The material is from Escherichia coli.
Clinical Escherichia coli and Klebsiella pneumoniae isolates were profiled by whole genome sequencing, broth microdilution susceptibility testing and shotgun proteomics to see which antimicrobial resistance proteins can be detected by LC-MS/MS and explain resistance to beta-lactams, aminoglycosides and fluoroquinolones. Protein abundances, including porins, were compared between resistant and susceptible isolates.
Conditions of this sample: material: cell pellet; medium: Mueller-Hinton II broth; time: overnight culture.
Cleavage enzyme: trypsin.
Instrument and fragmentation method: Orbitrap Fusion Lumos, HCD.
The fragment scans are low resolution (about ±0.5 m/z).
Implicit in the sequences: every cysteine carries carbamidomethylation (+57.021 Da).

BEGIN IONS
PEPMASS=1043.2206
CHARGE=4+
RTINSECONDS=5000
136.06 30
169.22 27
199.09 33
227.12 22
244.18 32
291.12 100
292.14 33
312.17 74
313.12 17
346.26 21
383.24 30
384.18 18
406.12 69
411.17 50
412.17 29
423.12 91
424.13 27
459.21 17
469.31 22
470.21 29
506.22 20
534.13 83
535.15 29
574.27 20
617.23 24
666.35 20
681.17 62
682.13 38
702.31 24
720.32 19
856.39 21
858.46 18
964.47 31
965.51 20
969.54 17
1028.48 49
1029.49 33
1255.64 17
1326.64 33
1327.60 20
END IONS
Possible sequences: {"CMDQFPVDVYQGGAGTSVNM[+15.9949]NTNEVLANIGLELM[+15.9949]GHQK": 0.50, "CM[+15.9949]DQFPVDVYQGGAGTSVNMNTNEVLANIGLELM[+15.9949]GHQK": 0.40}
Protein match: Aspartate ammonia-lyase (aspA, Q8XDS0)
Species: Escherichia coli
Precursor neutral mass: 4168.853 Da
Fragment assignments, taking the likeliest candidate: immonium Y at 136.06, y3 at 412.17, y4 at 469.31, y13++ at 720.32, y7 at 858.46, y9 at 1028.48, y9 iso1 at 1029.49, y11 at 1255.64, y12 at 1326.64, y12 iso1 at 1327.60